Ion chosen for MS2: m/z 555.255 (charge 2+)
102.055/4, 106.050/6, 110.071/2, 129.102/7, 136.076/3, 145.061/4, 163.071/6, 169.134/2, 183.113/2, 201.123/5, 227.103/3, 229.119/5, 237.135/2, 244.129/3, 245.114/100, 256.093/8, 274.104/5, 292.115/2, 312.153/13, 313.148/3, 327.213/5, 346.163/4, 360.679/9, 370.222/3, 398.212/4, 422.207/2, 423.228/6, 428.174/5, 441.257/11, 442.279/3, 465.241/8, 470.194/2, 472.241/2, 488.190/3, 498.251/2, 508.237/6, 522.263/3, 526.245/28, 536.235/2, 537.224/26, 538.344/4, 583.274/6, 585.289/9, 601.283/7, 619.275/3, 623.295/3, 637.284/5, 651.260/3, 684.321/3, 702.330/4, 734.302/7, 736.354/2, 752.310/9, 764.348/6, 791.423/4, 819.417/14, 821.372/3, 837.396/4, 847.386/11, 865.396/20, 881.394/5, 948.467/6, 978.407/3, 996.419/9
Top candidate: IDDKEYTPE
Confidence: almost certain
PTMs: none | Formula: C48H72N10O20 | Calculated monoisotopic mass: 1108.4924 Da | Explained intensity: 43% | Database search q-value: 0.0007 | Residues the ladder does not order: D3-K4, P8-E9
Annotated peaks: 245.114 = y2, 346.163 = y3, 881.394 = y7, 996.419 = y8, 229.119 = b2, 472.241 = b4, 601.283 = b5, 764.348 = b6, 865.396 = b7, 227.103 = y2-H2O, 978.407 = y8-H2O, 583.274 = b5-H2O, 847.386 = b7-H2O, 201.123 = a2, 736.354 = a6, 837.396 = a7, 244.129 = DK internal, 536.235 = DKEY internal, 102.055 = immonium E, 136.076 = immonium Y

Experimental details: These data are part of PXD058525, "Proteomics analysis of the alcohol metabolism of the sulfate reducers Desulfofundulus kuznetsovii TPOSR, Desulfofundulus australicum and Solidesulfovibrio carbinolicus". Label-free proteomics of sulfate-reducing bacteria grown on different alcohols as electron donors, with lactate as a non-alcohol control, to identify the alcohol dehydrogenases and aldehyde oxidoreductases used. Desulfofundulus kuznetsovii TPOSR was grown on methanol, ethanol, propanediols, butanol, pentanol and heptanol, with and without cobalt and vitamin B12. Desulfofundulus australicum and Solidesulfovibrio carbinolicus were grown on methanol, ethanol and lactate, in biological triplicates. Mid-exponential cells pelleted, sonicated, reduced (DTT), urea-denatured, acrylamide-alkylated, protein aggregation capture on magnetic beads, on-bead trypsin digestion, C8 cleanup; label-free nLC-MS/MS on Orbitrap Exploris 480. Conditions of this sample: organism: Desulfofundulus kuznetsovii; strain: TPOSR; material: cells; genotype: wild type; treatment: electron donor: butanol; dose: 5 mM; medium: sulfate basal medium with cobalt and vitamin B12; time: mid-exponential phase; setting: 55 °C. Digestion enzyme: trypsin. Tandem mass spectra were obtained on Orbitrap Exploris 480 by means of HCD fragmentation.